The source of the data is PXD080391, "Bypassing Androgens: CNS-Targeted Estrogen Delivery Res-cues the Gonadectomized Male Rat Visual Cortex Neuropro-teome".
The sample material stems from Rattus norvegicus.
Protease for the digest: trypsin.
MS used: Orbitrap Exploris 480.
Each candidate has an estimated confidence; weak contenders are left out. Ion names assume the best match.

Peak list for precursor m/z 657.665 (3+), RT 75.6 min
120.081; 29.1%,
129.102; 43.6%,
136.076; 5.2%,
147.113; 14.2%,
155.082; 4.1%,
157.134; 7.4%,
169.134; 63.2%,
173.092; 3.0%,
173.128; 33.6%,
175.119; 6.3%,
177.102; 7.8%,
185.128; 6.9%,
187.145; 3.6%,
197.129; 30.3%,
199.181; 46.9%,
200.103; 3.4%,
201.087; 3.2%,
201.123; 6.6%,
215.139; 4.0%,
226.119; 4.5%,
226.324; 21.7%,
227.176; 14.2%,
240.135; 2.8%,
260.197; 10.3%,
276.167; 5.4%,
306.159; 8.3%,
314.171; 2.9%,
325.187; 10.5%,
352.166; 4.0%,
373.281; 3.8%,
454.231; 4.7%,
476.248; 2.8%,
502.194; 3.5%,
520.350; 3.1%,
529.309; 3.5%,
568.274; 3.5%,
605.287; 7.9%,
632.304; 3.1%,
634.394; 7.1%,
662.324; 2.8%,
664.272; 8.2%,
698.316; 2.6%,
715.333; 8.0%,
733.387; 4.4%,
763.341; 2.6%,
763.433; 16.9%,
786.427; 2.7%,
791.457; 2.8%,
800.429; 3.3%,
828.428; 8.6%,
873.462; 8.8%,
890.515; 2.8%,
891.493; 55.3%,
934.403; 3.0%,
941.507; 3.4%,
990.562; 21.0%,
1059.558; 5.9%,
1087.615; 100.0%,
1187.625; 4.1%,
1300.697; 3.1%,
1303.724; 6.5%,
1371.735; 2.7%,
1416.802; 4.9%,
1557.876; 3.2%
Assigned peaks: 120.08 (immonium F) | 175.12 (y1) | 177.10 (a2) | 306.16 (y2) | 352.17 (b3) | 664.27 (y5) | 763.34 (y6) | 890.52 (b8) | 934.40 (y8)
Rank 1: GFFIKPTVFGNVQDDMR, probability 0.90
Modified residues: none | Backbone bonds with an ion: 7 of 16 | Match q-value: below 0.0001 | Organism: Rattus norvegicus | Observed mass: 1969.973 Da | Order not fixed by the main ion series: G1-F3, I4-V8, G10-N11, Q13-D15
Apparently also in the isolation window: LLPVQENFLLK, 2+, precursor 657.40. Ions: 147.11 (y1) | 227.18 (b2) | 260.20 (y2) | 373.28 (y3) | 520.35 (y4) | 634.39 (y5) | 763.43 (y6) | 891.49 (y7) | 941.51 (b8) | 990.56 (y8) | 1087.62 (y9)